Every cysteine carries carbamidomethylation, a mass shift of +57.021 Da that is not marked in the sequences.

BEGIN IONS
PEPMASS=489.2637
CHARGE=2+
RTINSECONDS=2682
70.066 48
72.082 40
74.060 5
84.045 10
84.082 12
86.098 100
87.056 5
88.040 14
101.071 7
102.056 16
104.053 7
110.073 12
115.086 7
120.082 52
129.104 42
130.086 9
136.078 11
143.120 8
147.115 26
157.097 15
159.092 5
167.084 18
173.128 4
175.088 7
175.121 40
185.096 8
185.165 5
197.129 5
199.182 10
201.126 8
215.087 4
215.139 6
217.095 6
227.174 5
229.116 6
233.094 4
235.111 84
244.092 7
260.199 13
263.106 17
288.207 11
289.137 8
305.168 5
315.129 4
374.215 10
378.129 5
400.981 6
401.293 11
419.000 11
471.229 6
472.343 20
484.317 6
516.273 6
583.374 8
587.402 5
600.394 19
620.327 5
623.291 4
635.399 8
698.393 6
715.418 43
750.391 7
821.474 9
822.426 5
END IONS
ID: DFDQALLR
Match probability: 95%
PTMs: none
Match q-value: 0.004
Protein match: Stress-70 protein, mitochondrial (HSPA9, P38646)
Position in protein: 277-284
Observed mass: 976.513 Da
Cleavage: one end was not made by the enzyme
Stretches of unproven order: D1-F2, Q4-A5
Assignments: 84.045 = Q-NH3 immonium, 86.098 = L/I immonium, 88.040 = a1, 101.071 = Q immonium, 120.082 = F immonium, 175.121 = y1, 235.111 = a2, 263.106 = b2, 288.207 = y2, 378.129 = b3, 401.293 = y3, 600.394 = y5, 698.393 = y6-NH3, 715.418 = y6

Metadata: Biological source: Homo sapiens. Recorded for this sample: strain: HK-2; material: cells. Peptides were generated by digestion with trypsin. Instrument = Q Exactive; fragmentation = HCD.